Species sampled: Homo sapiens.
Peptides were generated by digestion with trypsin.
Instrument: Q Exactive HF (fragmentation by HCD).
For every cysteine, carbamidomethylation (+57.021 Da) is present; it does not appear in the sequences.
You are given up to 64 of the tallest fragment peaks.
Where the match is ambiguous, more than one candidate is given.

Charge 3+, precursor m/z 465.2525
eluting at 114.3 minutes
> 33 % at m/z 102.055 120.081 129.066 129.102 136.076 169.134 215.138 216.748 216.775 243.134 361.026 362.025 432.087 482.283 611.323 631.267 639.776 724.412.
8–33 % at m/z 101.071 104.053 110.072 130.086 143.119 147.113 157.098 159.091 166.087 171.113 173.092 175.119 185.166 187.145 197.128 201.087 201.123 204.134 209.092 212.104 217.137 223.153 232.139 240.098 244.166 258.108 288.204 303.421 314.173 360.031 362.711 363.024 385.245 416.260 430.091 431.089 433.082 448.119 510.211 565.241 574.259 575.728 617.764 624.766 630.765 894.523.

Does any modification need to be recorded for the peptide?
None.

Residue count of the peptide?
12 residues long.

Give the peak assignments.
y1 +R: 175.119
y2 +L: 288.204
y4 +GH: 482.283
y5 +E: 611.323
y6 +L: 724.412
y6^2: 362.711
y8 +AV: 894.523
b2 +EQ: 258.108
b2-H2O: 240.098
a1: 102.055
imm(Q): 101.071
imm(H): 110.072

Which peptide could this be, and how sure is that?
EQLEAVLEGHLR
Probability: 99%
Lower-ranked matches: none

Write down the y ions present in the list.
y1, y2, y4, y5, y6 and y8.

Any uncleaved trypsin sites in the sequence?
The peptide contains none.